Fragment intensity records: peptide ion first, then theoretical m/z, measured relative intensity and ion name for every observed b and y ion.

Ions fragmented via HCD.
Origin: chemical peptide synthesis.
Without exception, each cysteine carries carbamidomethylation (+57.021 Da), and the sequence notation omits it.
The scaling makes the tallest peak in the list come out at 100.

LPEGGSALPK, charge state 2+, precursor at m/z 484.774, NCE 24
[428.232,100] (y9^2)
[758.404,14] (y8)
[244.166,10] (y2)
[629.362,9] (y7)
[211.144,8] (b2)
[855.457,8] (y9)
[147.113,6] (y1)
[340.187,3] (b3)
[725.383,3] (b8)
[612.299,3] (b7)
[572.340,1] (y6)

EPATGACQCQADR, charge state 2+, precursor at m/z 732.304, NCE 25
[1065.420,100] (y9)
[583.737,97] (y10^2)
[937.361,95] (y7)
[777.331,66] (y6)
[649.272,56] (y5)
[1008.399,44] (y8)
[619.256,40] (y11^2)
[667.782,39] (y12^2)
[361.183,37] (y3)
[175.119,33] (y1)
[290.146,32] (y2)
[1166.468,31] (y10)
[489.242,27] (y4)
[533.214,16] (y9^2)
[1237.505,12] (y11)
[469.184,9] (y7^2)

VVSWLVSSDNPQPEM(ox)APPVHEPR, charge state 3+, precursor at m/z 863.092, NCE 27
[831.447,100] (y7)
[1001.968,97] (y18^2)
[952.434,70] (y17^2)
[1275.615,50] (y11)
[807.888,42] (y14^2)
[750.867,41] (y13^2)
[272.172,35] (y2)
[1058.510,35] (y19^2)
[585.340,32] (b5)
[199.144,26] (b2)
[1195.066,25] (y21^2)
[175.119,22] (y1)
[416.227,21] (y7^2)
[286.176,20] (b3)
[908.918,20] (y16^2)
[1049.520,19] (y9)
[472.255,18] (b4)

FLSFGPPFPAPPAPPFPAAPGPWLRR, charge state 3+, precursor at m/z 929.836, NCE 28
[948.026,100] (y18^2)
[863.981,53] (y16^2)
[1118.613,53] (y21^2)
[1147.123,45] (y22^2)
[1070.086,42] (y20^2)
[1264.173,27] (y24^2)
[731.409,20] (y13^2)
[261.160,20] (b2)
[560.822,13] (y10^2)
[441.259,13] (y7^2)
[348.192,13] (b3)
[1220.657,11] (y23^2)
[1021.560,10] (y19^2)
[175.119,9] (y1)
[815.454,7] (y15^2)
[899.499,7] (y17^2)
[893.456,4] (b8)
[881.510,4] (y7)
[552.282,3] (b5)
[476.777,3] (y8^2)
[766.928,3] (y14^2)
[682.883,3] (y12^2)
[1326.688,2] (b13)
[1158.598,2] (b11)
[1461.811,2] (y13)
[649.334,1] (b6)
[1364.759,1] (y12)
[1423.741,1] (b14)

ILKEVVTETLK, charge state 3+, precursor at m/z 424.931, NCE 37
[591.335,100] (y5)
[147.113,77] (y1)
[361.245,69] (y3)
[260.197,51] (y2)
[484.313,44] (b4)
[490.287,34] (y4)
[583.381,28] (b5)
[918.514,24] (y8)
[690.403,23] (y6)
[789.472,16] (y7)
[227.175,14] (b2)
[355.270,9] (b3)
[523.808,6] (y9^2)
[1046.609,1] (y9)
[682.450,1] (b6)